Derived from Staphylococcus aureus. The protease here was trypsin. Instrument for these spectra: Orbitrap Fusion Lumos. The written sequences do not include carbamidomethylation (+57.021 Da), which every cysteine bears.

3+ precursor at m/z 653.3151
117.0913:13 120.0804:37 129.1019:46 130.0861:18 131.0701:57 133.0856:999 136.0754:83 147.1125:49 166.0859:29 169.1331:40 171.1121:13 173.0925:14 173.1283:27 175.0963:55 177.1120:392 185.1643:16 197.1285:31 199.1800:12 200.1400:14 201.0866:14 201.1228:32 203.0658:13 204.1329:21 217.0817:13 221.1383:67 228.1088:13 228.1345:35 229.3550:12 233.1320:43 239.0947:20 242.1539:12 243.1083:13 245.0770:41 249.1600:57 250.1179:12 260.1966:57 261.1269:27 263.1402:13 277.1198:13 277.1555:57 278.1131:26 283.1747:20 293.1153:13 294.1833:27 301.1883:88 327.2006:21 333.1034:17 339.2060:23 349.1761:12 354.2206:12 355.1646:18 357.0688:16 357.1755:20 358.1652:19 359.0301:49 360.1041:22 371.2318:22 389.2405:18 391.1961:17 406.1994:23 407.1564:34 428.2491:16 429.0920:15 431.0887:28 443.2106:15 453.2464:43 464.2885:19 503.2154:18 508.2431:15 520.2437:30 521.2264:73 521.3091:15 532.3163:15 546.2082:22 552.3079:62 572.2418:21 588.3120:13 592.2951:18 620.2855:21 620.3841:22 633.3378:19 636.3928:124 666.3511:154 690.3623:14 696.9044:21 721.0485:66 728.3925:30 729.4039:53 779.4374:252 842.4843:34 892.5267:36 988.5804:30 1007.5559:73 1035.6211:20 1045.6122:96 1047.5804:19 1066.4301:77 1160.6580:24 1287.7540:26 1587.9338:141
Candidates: {"YLEDVSDEDIINYEIK": "99%"}
Chemical formula: C87H132N18O33; Calculated mass: 1956.9204 Da; Precursor error: +1.6 ppm; Organism: Staphylococcus aureus; Residues whose order the peaks leave open: Y1-L2, S6-E8
Marked peaks: y1 at 147.1125, y2 at 260.1966, y3 at 389.2405, y4 at 552.3079, y5 at 666.3511, y6 at 779.4374, y7 at 892.5267, y8 at 1007.5559, b2 at 277.1555, b3 at 406.1994, b4 at 521.2264, b5 at 620.2855, b9 at 1066.4301, y1-H2O at 129.1019, y1-NH3 at 130.0861, y3-H2O at 371.2318, b4-H2O at 503.2154, a2 at 249.1600, int LED at 358.1652, int DED at 360.1041, int NYE at 407.1564, int INYE at 520.2437, imm. Y at 136.0754